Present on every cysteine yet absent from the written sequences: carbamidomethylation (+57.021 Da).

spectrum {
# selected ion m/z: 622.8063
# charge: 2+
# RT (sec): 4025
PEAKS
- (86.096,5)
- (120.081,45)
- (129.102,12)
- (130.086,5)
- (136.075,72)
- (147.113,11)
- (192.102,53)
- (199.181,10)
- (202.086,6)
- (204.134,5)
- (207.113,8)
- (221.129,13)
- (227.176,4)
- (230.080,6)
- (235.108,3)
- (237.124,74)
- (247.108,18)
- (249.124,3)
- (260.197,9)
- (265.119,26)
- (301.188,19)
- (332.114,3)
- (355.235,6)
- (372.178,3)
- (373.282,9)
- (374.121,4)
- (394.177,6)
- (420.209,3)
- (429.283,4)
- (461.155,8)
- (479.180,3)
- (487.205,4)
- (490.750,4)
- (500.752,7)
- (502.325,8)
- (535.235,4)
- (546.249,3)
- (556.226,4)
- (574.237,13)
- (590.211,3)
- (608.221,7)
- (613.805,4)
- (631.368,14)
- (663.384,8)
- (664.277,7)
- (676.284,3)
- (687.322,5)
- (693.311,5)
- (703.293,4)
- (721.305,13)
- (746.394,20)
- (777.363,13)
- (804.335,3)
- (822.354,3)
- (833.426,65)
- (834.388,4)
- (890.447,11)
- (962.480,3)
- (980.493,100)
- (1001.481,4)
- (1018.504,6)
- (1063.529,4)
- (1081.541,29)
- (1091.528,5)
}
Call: YTFSDEELIK
Chance of being right: 99%
Calculated mass: 1243.5972 Da; Bond coverage: 9 of 9; Protein: transaldolase (KIW84_042157, A0A9D5AMD5); Precursor neutral mass: 1243.598 Da; Residues whose order the peaks leave open: none
Ion assignments:
mz,ion
86.096,imm. L/I
120.081,imm. F
129.102,y(1)-H2O+
130.086,y(1)-NH3+
136.075,imm. Y
147.113,y(1)+
199.181,LI-CO internal
207.113,FS-CO internal
221.129,TF-CO internal
227.176,LI internal
235.108,FS internal
237.124,a(2)+
247.108,b(2)-H2O+
249.124,TF internal
260.197,y(2)+
265.119,b(2)+
372.178,EEL internal
373.282,y(3)+
374.121,DEE internal
394.177,b(3)-H2O+
461.155,SDEE internal
479.180,FSDE internal
487.205,DEEL internal
490.750,y(8)++
502.325,y(4)+
613.805,prec-H2O++
631.368,y(5)+
746.394,y(6)+
833.426,y(7)+
962.480,y(8)-H2O+
980.493,y(8)+
1063.529,y(9)-H2O+
1081.541,y(9)+

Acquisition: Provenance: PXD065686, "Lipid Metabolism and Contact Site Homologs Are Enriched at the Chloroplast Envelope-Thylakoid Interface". Species: Lathyrus oleraceus. Sample conditions: material: chloroplast membrane fraction; extract: sucrose gradient membrane fraction, in-gel tryptic digest. enzyme=trypsin. What were the spectra measured on? Orbitrap Eclipse.